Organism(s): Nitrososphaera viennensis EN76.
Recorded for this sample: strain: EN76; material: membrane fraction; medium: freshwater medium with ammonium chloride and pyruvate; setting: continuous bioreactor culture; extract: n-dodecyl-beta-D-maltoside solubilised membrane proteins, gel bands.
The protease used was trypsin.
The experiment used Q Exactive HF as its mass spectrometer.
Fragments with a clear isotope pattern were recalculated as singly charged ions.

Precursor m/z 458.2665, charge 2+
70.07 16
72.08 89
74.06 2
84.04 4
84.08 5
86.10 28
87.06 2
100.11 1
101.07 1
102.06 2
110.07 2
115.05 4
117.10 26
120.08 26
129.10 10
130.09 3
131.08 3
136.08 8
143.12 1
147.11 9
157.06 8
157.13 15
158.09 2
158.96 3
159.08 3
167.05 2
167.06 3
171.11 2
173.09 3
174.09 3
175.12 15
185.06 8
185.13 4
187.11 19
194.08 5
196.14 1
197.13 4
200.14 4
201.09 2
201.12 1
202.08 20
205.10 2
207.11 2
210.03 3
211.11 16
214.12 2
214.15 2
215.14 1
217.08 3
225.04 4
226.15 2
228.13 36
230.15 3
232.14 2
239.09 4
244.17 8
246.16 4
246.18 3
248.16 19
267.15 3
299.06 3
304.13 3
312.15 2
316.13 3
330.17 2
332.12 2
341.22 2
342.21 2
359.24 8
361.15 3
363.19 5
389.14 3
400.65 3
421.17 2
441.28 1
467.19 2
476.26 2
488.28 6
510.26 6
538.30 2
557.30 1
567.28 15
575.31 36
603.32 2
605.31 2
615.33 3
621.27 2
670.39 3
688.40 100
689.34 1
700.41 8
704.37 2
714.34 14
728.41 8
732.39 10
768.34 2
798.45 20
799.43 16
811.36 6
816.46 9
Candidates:
  VQLSELAR, high
Mods: none | Calculated monoisotopic mass: 914.5185 Da | Precursor mass error: -0.1 ppm | Intensity explained: 53% | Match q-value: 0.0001 | Taxon: Nitrososphaera viennensis | Neutral mass: 914.518 Da | Residues the ladder does not order: none
Identified fragments: immonium V at 72.08 | immonium E-H2O at 84.04 | immonium L/I at 86.10 | immonium Q at 101.07 | immonium E at 102.06 | internal LA-CO at 157.13 | y1-NH3 at 158.09 | y1 at 175.12 | internal LA at 185.13 | a2 at 200.14 | internal LS at 201.12 | b2-NH3 at 211.11 | internal SE at 217.08 | b2 at 228.13 | y2 at 246.16 | internal LSE-H2O at 312.15 | internal LSE at 330.17 | b3 at 341.22 | y3-NH3 at 342.21 | y3 at 359.24 | y4 at 488.28 | y5 at 575.31 | y6 at 688.40 | y7-H2O at 798.45 | y7-NH3 at 799.43 | y7 at 816.46